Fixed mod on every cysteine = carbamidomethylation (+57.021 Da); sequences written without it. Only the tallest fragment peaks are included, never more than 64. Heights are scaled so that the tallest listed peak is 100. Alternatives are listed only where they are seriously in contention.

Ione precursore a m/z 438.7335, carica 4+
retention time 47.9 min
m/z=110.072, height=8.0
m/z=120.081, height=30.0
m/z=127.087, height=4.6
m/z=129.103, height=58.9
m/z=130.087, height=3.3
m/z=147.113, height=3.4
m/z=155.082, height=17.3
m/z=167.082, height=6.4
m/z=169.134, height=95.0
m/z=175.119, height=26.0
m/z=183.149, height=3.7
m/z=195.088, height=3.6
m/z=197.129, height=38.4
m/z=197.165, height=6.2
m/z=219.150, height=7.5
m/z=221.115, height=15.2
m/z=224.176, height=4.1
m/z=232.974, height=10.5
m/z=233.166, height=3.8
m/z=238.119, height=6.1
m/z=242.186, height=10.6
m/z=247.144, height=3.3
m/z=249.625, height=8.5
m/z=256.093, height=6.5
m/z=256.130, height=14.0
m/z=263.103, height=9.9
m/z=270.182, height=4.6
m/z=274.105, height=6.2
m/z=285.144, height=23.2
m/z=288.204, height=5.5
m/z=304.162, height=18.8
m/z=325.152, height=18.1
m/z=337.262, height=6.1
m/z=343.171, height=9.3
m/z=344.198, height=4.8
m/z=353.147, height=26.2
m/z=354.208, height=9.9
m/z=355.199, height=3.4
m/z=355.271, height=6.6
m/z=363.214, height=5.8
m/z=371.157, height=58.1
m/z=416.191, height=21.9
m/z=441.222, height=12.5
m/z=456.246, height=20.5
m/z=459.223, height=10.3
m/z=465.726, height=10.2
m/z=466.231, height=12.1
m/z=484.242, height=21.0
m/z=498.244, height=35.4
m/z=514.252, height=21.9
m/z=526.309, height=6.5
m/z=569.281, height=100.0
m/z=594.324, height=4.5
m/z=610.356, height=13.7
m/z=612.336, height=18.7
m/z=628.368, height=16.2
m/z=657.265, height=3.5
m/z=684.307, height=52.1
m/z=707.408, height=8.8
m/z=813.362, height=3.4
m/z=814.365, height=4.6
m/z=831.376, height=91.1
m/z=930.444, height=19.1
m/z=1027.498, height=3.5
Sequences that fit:
1) PGTDLKIPVFDAGHER (prob. 0.99)
Elemental formula: C78H122N22O24
Calculated mass: 1750.9002 Da
Bond coverage: 14 of 15
Protein: DNA methyltransferase 1-associated protein 1 (DMAP1, Q9NPF5)
Protein positions: 209-224
Protein's organism: Homo sapiens
Stretches of unproven order: P1-G2
Peak assignments: 175.119 [y1], 304.162 [y2], 441.222 [y3], 221.115 [y3++], 498.244 [y4], 249.625 [y4++], 569.281 [y5], 285.144 [y5++], 684.307 [y6], 831.376 [y7], 416.191 [y7++], 930.444 [y8], 465.726 [y8++], 1027.498 [y9], 514.252 [y9++], 343.171 [y9+++], 155.082 [b2], 256.130 [b3], 371.157 [b4], 484.242 [b5], 612.336 [b6], 363.214 [b7++], 813.362 [y7-H2O], 238.119 [b3-H2O], 353.147 [b4-H2O], 466.231 [b5-H2O], 594.324 [b6-H2O], 707.408 [b7-H2O], 354.208 [b7-H2O++], 127.087 [a2], 456.246 [a5], 169.134 [int PV-CO], 195.088 [int GH], 197.129 [int PV], 219.150 [int VF-CO], 242.186 [int LK], 247.144 [int VF], 256.093 [int GTD-H2O], 263.103 [int FD], 274.105 [int GTD], 344.198 [int PVF], 355.271 [int LKI], 459.223 [int PVFD], 110.072 [imm. H], 120.081 [imm. F]

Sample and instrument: The sample originates from Homo sapiens. Precursors were fragmented using HCD.